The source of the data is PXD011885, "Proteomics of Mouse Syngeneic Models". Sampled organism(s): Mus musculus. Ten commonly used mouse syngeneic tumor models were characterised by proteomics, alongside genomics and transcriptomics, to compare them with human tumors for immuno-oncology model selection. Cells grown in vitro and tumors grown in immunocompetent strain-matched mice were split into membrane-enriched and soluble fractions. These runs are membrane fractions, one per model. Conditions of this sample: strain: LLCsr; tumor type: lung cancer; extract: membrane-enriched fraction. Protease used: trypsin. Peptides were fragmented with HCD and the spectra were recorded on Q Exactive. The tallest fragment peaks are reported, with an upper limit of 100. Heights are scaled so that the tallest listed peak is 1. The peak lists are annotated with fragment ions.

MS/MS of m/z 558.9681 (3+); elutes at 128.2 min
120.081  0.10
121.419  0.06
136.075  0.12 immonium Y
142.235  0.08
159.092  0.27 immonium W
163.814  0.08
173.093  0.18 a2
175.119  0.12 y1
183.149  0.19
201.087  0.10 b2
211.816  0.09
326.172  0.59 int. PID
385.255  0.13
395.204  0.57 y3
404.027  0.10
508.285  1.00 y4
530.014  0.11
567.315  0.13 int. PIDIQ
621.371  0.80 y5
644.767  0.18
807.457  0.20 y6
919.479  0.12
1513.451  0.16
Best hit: AEPIDIQTWILGYR
Estimated confidence: 90%
Calculated mass: 1673.8777 Da | Precursor mass error: +2.8 ppm | Share of listed intensity explained: 74% | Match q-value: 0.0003 | Taxon: Mus musculus | Measured neutral mass: 1673.882 Da